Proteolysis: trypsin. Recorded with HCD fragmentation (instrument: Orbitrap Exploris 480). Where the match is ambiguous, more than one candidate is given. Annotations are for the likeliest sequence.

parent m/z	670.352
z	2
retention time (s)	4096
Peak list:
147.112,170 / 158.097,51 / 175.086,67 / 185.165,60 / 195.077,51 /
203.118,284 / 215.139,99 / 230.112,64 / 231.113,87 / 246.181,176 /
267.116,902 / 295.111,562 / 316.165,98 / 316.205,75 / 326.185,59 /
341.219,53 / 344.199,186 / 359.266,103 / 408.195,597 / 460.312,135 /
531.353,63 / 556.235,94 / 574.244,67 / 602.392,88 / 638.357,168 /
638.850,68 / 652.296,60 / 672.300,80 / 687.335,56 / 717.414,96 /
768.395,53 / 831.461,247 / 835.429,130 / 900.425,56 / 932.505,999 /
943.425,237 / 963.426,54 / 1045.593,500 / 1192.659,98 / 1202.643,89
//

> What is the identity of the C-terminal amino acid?
The residue is lysine (K).

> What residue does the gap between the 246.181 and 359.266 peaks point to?
The gap is 113.085, which matches leucine or isoleucine (L/I), residue mass 113.084.

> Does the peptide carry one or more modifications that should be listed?
Yes, the peptide bears oxidation on M1.

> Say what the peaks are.
- 147.112: y1+
- 246.181: y2+
- 359.266: y3+
- 460.312: y4+
- 531.353: y5+
- 602.392: y6+
- 717.414: y7+
- 831.461: y8+
- 932.505: y9+
- 1045.593: y10+
- 1192.659: y11+
- 295.111: b2+
- 408.195: b3+
- 231.113: b2-CH4SO+
- 344.199: b3-CH4SO+
- 963.426: b9-H2O+
- 267.116: a2+
- 215.139: int. IT

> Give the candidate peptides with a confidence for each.
M(ox)FITNDAATIVK
Estimated probability: 99%
Next best: n/a

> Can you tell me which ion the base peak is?
m/z 932.505 is assigned as y9+, that is, the last 9 residues (TNDAATIVK), charge 1+.

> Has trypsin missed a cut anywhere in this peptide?
Missed sites: 0.

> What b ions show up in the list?
b2 and b3.

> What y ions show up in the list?
y1, y2, y3, y4, y5, y6, y7, y8, y9, y10 and y11.